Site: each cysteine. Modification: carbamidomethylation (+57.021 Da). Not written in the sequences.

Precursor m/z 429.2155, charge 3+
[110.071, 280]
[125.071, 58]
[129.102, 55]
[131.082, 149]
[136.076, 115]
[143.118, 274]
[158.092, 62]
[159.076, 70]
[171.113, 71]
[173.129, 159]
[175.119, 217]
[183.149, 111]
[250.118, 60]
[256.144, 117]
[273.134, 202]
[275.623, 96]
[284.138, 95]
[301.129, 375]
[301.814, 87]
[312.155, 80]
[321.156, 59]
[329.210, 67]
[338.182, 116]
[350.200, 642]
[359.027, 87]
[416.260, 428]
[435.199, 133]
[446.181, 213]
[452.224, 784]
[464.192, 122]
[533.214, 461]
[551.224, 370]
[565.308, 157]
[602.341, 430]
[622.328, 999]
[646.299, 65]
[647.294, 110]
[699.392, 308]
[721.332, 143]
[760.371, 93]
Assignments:
175.119 → y1
338.182 → y2
452.224 → y3
565.308 → y4
622.328 → y5
301.129 → b2
464.192 → b3
551.224 → b4
721.332 → b6
158.092 → y1-17
321.156 → y2-17
435.199 → y3-17
446.181 → b3-18
533.214 → b4-18
646.299 → b5-18
273.134 → a2
143.118 → internal IG-28
171.113 → internal IG
110.071 → imm(H)
136.076 → imm(Y)
Likeliest peptide: HYYSIGINYR (high)
Modified residues: none | Elemental formula: C60H84N16O16 | Precursor mass error: -0.3 ppm | From protein: MPN domain-containing protein (SMACR_01502, A0A8S8ZL55) | Measured neutral mass: 1284.625 Da | Stretches of unproven order: H1-Y2

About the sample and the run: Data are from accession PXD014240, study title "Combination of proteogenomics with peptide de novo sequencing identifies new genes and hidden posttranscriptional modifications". organism=Sordaria macrospora. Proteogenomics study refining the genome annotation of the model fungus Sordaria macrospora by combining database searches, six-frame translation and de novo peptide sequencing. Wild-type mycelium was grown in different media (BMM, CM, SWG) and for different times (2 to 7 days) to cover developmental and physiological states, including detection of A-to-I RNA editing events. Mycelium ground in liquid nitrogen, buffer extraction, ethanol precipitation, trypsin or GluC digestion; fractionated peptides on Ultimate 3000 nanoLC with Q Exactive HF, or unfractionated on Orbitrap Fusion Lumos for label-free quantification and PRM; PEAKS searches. Experimental condition: strain: R19027 (wild type); genotype: wild type; genome: PRJNA391581; material: mycelium; time: 7 days; medium: BMM liquid medium; method: trypsin digestion, pH 8. Proteolysis was carried out with trypsin.